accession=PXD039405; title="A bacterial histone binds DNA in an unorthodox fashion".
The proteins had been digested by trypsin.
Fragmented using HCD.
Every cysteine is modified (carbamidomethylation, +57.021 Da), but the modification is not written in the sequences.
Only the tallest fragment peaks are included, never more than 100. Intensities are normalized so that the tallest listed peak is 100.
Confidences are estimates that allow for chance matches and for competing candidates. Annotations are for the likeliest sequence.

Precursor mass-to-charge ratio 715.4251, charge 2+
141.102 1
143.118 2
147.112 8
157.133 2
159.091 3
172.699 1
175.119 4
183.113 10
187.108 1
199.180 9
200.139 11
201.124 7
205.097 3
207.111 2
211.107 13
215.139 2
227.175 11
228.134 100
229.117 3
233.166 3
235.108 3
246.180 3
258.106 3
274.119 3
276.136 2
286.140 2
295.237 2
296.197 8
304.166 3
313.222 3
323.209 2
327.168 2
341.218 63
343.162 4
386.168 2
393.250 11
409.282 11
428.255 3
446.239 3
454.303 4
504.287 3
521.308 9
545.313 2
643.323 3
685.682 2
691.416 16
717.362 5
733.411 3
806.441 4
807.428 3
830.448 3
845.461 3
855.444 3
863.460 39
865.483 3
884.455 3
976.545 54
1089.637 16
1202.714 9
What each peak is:
m/z 147.112: y1 +K
m/z 246.180: y2 +V
m/z 393.250: y3 +F
m/z 521.308: y4 +Q
m/z 691.416: y6 +GI
m/z 806.441: y7 +D
m/z 863.460: y8 +G
m/z 976.545: y9 +I
m/z 1089.637: y10 +I
m/z 545.313: y10^2
m/z 1202.714: y11 +L
m/z 228.134: b2 +LN
m/z 341.218: b3 +L
m/z 454.303: b4 +I
m/z 504.287: y4-17
m/z 845.461: y8-18
m/z 211.107: b2-17
m/z 323.209: b3-18
m/z 200.139: a2
m/z 313.222: a3
m/z 199.180: int. LI-28
m/z 227.175: int. LI
m/z 276.136: int. QF
m/z 286.140: int. IGD
m/z 343.162: int. IGDG
m/z 446.239: int. GIQF
Suggested sequence: LNLIIGDGIQFVK (prob. 99%)
Chemical formula: C67H112N16O18
Calculated mass: 1428.8341 Da
Backbone bonds with an ion: 10 of 12
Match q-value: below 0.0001
Protein match: S-adenosylmethionine decarboxylase proenzyme (speE, Q6MHD4)
Species: Bdellovibrio bacteriovorus